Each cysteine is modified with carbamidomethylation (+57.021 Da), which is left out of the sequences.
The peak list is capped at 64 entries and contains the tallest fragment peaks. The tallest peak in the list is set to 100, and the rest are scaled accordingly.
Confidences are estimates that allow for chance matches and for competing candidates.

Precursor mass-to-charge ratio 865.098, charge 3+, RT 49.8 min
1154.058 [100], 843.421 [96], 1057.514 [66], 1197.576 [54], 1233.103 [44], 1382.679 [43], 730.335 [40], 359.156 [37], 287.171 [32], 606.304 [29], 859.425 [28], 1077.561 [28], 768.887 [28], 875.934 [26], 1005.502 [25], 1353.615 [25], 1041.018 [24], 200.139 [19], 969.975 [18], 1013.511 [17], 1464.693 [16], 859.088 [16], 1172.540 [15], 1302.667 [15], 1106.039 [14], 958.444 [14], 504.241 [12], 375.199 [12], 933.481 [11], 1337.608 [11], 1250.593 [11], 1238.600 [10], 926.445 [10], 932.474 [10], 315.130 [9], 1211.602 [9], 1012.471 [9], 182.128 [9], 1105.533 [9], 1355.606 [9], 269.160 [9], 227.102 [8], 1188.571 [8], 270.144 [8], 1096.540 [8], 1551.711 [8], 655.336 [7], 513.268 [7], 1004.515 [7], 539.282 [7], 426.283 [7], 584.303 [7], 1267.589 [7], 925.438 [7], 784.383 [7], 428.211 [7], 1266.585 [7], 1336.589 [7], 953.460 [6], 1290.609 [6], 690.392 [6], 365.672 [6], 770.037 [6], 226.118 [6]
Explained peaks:
1154.058	y21²⁺
843.421	b9
1057.514	y9
1197.576	y22²⁺
1233.103	y23²⁺
1382.679	y12
730.335	y6
359.156	EAAS internal
287.171	b3
606.304	b12²⁺
859.425	parent-NH3³⁺
768.887	b15²⁺
875.934	b17²⁺
1041.018	y19²⁺
200.139	b2
969.975	y17²⁺
859.088	parent-H2O³⁺
1172.540	y10
1106.039	y20²⁺ iso1
958.444	y8
504.241	y4
375.199	y3
932.474	b18²⁺
1211.602	b12
182.128	b2-H2O
1105.533	y20²⁺
269.160	b3-H2O
227.102	PE internal
1188.571	y22-H2O²⁺
270.144	b3-NH3
655.336	b7
513.268	b5
584.303	b6
365.672	y6²⁺
Best match: KASPEAASTPRDPIDVDLPEEAER (very strong, 99%)
Modifications: none
Matched intensity: 73%
Bonds covered: 16 of 23
Precursor neutral mass: 2592.272 Da

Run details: The biological material was derived from Homo sapiens. Conditions of this sample: strain: U2OS; treatment: hydroxyurea; time: 24 h; extract: His10-SUMO-2 conjugate purification (denaturing). Digestion of the proteins employed trypsin. MS2 fragmentation method: HCD.